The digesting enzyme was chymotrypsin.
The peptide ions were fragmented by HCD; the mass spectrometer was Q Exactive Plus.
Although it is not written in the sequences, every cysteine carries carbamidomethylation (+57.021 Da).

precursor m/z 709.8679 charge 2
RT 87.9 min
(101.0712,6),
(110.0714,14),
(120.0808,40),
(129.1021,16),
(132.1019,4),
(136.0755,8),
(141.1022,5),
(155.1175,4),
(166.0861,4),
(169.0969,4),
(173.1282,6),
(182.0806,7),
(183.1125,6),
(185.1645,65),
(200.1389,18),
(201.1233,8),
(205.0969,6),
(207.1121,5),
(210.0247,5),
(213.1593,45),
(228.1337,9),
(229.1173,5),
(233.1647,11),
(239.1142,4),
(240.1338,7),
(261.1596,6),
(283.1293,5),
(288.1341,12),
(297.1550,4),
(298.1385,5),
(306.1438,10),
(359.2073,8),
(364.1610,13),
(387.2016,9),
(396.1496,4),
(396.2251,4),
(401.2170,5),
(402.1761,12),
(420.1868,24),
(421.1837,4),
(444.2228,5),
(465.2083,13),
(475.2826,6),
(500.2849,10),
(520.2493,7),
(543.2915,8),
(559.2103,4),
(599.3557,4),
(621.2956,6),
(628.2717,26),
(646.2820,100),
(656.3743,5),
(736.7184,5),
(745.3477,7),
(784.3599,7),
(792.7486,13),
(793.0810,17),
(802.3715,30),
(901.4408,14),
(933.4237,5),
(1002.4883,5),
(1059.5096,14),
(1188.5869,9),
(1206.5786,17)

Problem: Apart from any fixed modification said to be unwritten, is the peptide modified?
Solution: No.

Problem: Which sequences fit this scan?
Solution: VLFGTVGVPEHTY, 0.99

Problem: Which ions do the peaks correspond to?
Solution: immonium H at 110.0714, immonium F at 120.0808, immonium Y at 136.0755, TV-CO internal at 173.1282, y1 at 182.0806, TV-H2O internal at 183.1125, a2 at 185.1645, TV internal at 201.1233, FG internal at 205.0969, b2 at 213.1593, LF-CO internal at 233.1647, HT internal at 239.1142, LF internal at 261.1596, y2 at 283.1293, FGT-H2O internal at 288.1341, FGT internal at 306.1438, PEH internal at 364.1610, y3-H2O at 402.1761, y3 at 420.1868, PEHT internal at 465.2083, b5-H2O at 500.2849, b6-H2O at 599.3557, y5-H2O at 628.2717, y5 at 646.2820, b7-H2O at 656.3743, y6 at 745.3477, y7-H2O at 784.3599, y7 at 802.3715, y8 at 901.4408, y9 at 1002.4883, y10 at 1059.5096, y11 at 1206.5786